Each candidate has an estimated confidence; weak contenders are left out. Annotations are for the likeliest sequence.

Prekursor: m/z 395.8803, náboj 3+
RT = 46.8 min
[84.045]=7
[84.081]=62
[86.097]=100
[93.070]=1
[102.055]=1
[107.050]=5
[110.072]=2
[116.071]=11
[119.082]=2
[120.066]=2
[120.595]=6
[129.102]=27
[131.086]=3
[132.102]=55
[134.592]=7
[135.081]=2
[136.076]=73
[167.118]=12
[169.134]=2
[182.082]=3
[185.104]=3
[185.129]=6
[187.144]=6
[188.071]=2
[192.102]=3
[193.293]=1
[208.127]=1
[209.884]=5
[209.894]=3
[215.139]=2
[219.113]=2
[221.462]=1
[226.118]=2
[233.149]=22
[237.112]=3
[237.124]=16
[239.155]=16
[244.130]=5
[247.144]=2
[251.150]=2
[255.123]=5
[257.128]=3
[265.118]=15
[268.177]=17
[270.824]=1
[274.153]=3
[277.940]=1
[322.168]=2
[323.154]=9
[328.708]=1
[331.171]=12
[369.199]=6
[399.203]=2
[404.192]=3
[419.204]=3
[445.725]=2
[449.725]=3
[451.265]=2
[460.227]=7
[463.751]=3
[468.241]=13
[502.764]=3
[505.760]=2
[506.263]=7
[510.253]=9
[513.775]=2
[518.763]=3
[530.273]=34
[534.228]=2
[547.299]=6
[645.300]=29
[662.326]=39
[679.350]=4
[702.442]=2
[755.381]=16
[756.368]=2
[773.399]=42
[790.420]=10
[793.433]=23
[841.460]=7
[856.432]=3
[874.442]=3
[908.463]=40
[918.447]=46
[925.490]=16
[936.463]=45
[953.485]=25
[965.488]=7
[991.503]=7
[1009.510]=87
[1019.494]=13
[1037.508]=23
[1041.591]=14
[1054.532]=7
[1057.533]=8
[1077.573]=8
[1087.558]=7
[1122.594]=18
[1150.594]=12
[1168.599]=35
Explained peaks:
  132.102 y1
  233.149 y2
  1057.533 y8
  547.299 b4
  274.153 b4^2+
  662.326 b5
  790.420 b6
  953.485 b7
  1054.532 b8
  215.139 y2-H2O
  268.177 b2-NH3
  134.592 b2-NH3^2+
  208.127 b3-NH3^2+
  530.273 b4-NH3
  645.300 b5-NH3
  323.154 b5-NH3^2+
  773.399 b6-NH3
  936.463 b7-NH3
  468.241 b7-H2O^2+
  1037.508 b8-NH3
  518.763 b8-H2O^2+
  925.490 a7
  237.124 internal-YT-CO
  244.130 internal-DK
  265.118 internal-YT
  419.204 internal-RFD
  534.228 internal-RFDD
  84.081 K-NH3 immonium
  86.097 L/I immonium
  136.076 Y immonium
Peptide: KRFDDKYTL (confident)
Mods: none
Theoretical neutral mass: 1184.6190 Da
Share of listed intensity explained: 55%
Cleavages seen: 6 of 8
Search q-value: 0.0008
Observed mass: 1184.619 Da
Stretches of unproven order: R2-D4

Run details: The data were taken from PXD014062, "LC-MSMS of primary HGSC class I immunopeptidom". Sample from Homo sapiens. Experimental condition: material: ovarian tumor tissue; clinical group: high-grade serous ovarian carcinoma; extract: MHC class I immunoprecipitated peptides (W6/32). No protease was added before measurement. Spectrometer: Q Exactive HF.